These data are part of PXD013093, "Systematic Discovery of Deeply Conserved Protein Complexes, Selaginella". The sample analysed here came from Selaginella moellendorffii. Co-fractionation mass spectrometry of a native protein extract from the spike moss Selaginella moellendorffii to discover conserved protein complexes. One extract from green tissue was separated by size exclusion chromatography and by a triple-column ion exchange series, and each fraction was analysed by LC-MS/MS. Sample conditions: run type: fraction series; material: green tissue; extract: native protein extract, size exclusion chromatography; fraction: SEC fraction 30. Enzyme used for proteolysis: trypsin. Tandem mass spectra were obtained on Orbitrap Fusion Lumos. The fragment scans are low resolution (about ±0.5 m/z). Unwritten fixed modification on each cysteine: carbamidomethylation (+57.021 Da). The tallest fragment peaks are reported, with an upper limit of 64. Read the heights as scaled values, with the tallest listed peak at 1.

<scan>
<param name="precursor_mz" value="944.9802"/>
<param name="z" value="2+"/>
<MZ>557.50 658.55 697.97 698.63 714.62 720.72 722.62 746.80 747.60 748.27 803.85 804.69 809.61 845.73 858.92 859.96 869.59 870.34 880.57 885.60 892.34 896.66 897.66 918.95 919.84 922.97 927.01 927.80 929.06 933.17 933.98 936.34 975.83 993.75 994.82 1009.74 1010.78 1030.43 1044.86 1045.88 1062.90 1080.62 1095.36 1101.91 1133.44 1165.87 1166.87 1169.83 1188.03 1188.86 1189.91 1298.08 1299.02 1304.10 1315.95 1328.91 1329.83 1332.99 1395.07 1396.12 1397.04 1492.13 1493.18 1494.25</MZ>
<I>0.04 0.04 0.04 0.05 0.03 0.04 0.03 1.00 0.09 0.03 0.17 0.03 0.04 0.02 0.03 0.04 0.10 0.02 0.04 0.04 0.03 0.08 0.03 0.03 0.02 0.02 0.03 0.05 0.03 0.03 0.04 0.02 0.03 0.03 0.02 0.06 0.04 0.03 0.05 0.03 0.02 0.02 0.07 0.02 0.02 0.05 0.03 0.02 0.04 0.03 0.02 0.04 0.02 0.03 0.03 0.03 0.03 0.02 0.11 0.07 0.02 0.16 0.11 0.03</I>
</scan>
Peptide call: GGTVFVYGVLSSM[Oxidation]EASIR - probable, 90%
Theoretical neutral mass: 1887.9400 Da
Precursor error: +3.1 ppm
Matched intensity: 15%
Residues the ladder does not order: G1-V6, G8-V9, M13-R18
Annotation:
| m/z | ion |
|---|---|
| 722.62 | y6 |
| 809.61 | y7 +S |
| 896.66 | y8 +S |
| 1009.74 | y9 +L |
| 1165.87 | y11 +GV |
| 1328.91 | y12 +Y |
| 880.57 | b9 |
| 993.75 | b10 +L |
| 557.50 | y5-18 |
| 975.83 | b10-18 |
| 897.66 | y8 M+1 |
| 1010.78 | y9 M+1 |
| 1166.87 | y11 M+1 |
| 1329.83 | y12 M+1 |